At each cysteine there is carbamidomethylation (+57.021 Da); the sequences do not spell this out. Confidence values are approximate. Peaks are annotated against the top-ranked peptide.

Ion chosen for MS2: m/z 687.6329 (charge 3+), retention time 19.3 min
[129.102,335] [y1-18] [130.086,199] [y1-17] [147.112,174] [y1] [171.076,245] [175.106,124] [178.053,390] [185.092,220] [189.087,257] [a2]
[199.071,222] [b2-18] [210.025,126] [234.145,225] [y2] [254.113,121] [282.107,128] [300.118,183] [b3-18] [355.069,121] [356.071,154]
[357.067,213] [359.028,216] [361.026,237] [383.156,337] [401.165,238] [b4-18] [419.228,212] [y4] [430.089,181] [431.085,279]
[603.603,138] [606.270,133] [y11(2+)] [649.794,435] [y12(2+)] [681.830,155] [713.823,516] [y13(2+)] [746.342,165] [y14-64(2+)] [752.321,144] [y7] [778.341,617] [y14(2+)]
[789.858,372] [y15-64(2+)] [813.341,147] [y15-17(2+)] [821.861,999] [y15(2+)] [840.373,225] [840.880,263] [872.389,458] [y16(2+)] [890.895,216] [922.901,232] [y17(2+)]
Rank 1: ESTTSEQSARMTAM[+15.9949]DNASK [95%]
Mods: oxidation on M14
Chemical formula: C78H133N25O36S2
Monoisotopic mass: 2059.8786 Da
Precursor mass error: -0.9 ppm
Share of listed intensity explained: 60%
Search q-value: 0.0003
Precursor neutral mass: 2059.877 Da
Order not fixed by the main ion series: E1-S2, A9-T12, A13-D15, N16-A17

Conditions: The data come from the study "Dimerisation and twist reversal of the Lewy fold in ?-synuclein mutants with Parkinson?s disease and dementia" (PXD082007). The origin of the sample is Homo sapiens. Conditions of this sample: material: brain; extract: sarkosyl-insoluble fraction; method: label-free LC-MS/MS, Q Exactive Plus. Digestion of the proteins employed trypsin. The fragments were produced by HCD.